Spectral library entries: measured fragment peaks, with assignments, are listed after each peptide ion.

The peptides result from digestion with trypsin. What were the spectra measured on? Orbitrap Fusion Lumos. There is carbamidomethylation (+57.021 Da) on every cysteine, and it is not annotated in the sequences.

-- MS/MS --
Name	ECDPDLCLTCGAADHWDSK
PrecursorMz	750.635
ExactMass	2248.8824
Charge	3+
(129.07 73) <internal GA>
(129.10 16) <y1-H2O>
(133.04 29) <immonium C(cam)>
(147.11 15) <y1>
(181.06 34)
(185.09 21) <internal DP-CO>
(213.09 91) <internal DP>
(234.14 66) <y2>
(244.07 38)
(246.13 28) <internal LC-CO>
(272.07 56) <b2-H2O>
(274.12 32) <internal LC>
(290.08 15) <b2>
(296.09 38)
(326.17 33) <internal PDL>
(328.11 62) <internal DPD>
(349.17 19) <y3>
(375.17 18) <internal CLT>
(387.10 42) <b3-H2O>
(389.15 17) <internal DLC>
(395.19 17)
(486.20 31) <internal PDLC>
(535.25 34) <y4>
(599.18 27) <b5-H2O>
(672.31 64) <y5>
(753.29 15)
(787.34 35) <y6>
(817.36 15) <y14(2+)>
(858.37 44) <y7>
(890.30 15) <b7>
(923.40 17) <y16(2+)>
(929.41 19) <y8>
(986.43 80) <y9>
(1014.37 22)
(1146.46 92) <y10>
(1247.51 100) <y11>
(1360.59 46) <y12>
(1520.63 51) <y13>
(1748.72 16) <y15>
(1846.78 30)
Posterior probability: 0.99

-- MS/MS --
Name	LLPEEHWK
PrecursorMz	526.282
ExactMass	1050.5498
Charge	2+
(105.07 4)
(110.07 4) <immonium H>
(129.10 2) <y1-H2O>
(147.11 2) <y1>
(175.12 2)
(181.06 3)
(199.11 2) <internal PE-CO>
(199.18 24) <a2>
(216.10 7)
(227.10 2) <internal PE>
(227.17 5) <b2>
(251.15 1)
(267.11 1) <internal EH>
(304.16 3)
(324.15 1) <internal HW>
(333.19 5) <y2>
(356.14 1) <internal PEE>
(424.14 2)
(433.21 1)
(465.21 3)
(470.25 5) <y3>
(493.20 8) <internal PEEH>
(516.78 4)
(546.29 4)
(567.31 4)
(599.29 6) <y4>
(632.82 4)
(645.36 4)
(651.29 4)
(679.28 7) <internal PEEHW>
(682.36 6)
(697.29 3)
(728.33 8) <y5>
(737.87 2)
(782.41 11)
(807.37 2)
(807.38 3) <y6-H2O>
(825.39 100) <y6>
(895.50 7)
(1051.56 2)
Posterior probability: 0.99

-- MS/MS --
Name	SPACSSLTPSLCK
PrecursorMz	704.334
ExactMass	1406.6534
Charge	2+
(129.10 5) <y1-H2O>
(130.09 4) <y1-NH3>
(133.04 11) <immonium C(cam)>
(141.10 7) <internal PA-CO>
(147.11 8) <y1>
(157.10 36) <a2>
(169.10 6) <internal PA>
(185.09 41) <b2>
(238.12 14) <b3-H2O>
(256.13 34) <b3>
(259.11 16)
(273.16 8)
(287.10 7)
(289.13 5) <y2-H2O>
(307.14 42) <y2>
(325.15 8)
(329.13 11) <internal PAC>
(388.17 7)
(416.16 17) <b4>
(420.23 10) <y3>
(432.26 5)
(458.21 6)
(476.22 6)
(507.26 8) <y4>
(586.30 8) <y5-H2O>
(604.31 100) <y5>
(675.32 6)
(685.30 4) <b7-H2O>
(699.31 4)
(786.34 7) <b8-H2O>
(804.35 4) <b8>
(818.44 13) <y7>
(905.47 26) <y8>
(974.50 6) <y9-H2O>
(992.51 46) <y9>
(1120.54 8)
(1152.54 34) <y10>
(1223.57 25) <y11>
(1320.63 15) <y12>
(1406.63 17)
Posterior probability: 0.99

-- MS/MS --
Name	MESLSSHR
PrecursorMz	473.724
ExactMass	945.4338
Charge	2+
(104.05 24) <immonium M>
(110.07 3) <immonium H>
(129.10 4)
(130.09 3)
(136.08 9)
(147.11 5)
(170.06 4)
(173.13 5) <internal SL-CO>
(175.12 15) <y1>
(188.07 19)
(201.12 2) <internal SL>
(225.10 4) <internal SH>
(233.10 37) <a2>
(236.07 2)
(253.09 11)
(261.09 24) <b2>
(295.15 2) <y2-NH3>
(310.18 5)
(312.18 3) <y2>
(324.13 3)
(330.11 6) <b3-H2O>
(348.12 10) <b3>
(399.21 14) <y3>
(416.72 4)
(465.22 2)
(469.22 2) <y4-NH3>
(486.24 40) <y4>
(507.19 3)
(525.20 6)
(599.33 21) <y5>
(624.33 3)
(638.29 6)
(668.35 7) <y6-H2O>
(669.33 7) <y6-NH3>
(686.36 100) <y6>
(695.37 7)
(779.38 3)
(797.39 10) <y7-H2O>
(815.40 39) <y7>
(911.42 3)
Posterior probability: 0.99